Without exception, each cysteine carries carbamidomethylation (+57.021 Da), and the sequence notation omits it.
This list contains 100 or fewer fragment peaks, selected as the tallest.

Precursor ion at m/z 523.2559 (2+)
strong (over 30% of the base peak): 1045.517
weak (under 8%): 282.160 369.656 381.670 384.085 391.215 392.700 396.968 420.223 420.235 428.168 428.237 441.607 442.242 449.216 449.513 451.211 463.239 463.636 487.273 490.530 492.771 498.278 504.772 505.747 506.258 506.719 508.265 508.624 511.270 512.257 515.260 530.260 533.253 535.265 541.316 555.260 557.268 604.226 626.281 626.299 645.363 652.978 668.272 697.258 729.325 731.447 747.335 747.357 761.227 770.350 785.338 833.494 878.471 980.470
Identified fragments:
- 282.160: b3-NH3
- 420.223: y4
- 511.270: b5
- 626.299: b6
- 729.325: y7-H2O
- 747.335: y7
- 770.350: b8
- 1045.517: precursor
Likeliest peptide: AARPDDGSTR
Match probability: 90%
Modified residues: none; Elemental formula: C40H68N16O17; Calculated monoisotopic mass: 1044.4948 Da; Mass error: +2.3 ppm; Bond coverage: 4 of 9; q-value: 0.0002; Residues whose order the peaks leave open: A1-R3, P4-D5, G7-S8, T9-R10

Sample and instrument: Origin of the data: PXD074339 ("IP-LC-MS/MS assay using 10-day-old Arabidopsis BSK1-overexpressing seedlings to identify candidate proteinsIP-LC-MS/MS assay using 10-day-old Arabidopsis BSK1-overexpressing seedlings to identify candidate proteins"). The analysed material came from Arabidopsis thaliana. The sample: material: seedlings; time: 10 days; extract: anti-GFP immunoprecipitation. Digestion of the proteins employed trypsin. Instrument = timsTOF Pro; fragmentation = CID.